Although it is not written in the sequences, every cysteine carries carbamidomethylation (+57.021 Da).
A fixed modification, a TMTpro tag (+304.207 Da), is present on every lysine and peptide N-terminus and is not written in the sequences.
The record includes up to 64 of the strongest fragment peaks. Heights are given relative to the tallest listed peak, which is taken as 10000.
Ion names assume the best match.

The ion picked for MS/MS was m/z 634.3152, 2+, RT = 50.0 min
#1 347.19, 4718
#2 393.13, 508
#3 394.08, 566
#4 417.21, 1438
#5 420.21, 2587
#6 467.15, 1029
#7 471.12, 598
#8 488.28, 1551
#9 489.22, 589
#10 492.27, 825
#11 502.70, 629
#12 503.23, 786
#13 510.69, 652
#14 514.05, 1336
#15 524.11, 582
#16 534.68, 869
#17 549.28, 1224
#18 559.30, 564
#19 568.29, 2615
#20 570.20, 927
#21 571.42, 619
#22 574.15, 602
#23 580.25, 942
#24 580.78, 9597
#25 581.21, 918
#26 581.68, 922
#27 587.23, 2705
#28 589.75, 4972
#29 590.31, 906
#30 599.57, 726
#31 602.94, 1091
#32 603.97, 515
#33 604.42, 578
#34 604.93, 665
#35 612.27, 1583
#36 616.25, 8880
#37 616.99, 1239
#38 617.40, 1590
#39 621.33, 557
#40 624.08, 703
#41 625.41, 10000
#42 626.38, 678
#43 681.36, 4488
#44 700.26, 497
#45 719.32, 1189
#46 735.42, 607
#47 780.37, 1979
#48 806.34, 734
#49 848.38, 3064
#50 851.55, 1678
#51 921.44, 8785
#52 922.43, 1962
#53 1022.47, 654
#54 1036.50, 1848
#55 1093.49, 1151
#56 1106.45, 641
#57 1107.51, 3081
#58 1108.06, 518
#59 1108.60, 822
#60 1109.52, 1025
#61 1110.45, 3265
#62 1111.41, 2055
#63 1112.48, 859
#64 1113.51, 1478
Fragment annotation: 347.19 y3; 420.21 b1; 549.28 b2; 625.41 p-H2O(2+); 719.32 y6; 735.42 b3; 806.34 b4; 848.38 y7; 921.44 b5; 922.43 b5 isotope; 1022.47 b6; 1093.49 b7
Match: DEWADTAR, 99%
Mods: only the fixed ones; Share of listed intensity explained: 31%; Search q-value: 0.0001; From protein: Uncharacterized protein (KY5_1008, A0A291Q3F3); Protein's organism: Streptomyces formicae; Observed mass: 1266.616 Da

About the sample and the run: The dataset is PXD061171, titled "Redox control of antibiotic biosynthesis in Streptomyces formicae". Sample species: Streptomyces formicae. Recorded for this sample: material: whole-cell biomass; medium: SFM agar; time: 5 days growth. Proteins were cut into peptides with trypsin. Mass spectrometer: Orbitrap Eclipse. Fragmentation method: CID. Fragments were measured at unit resolution, so match them within 0.5 m/z.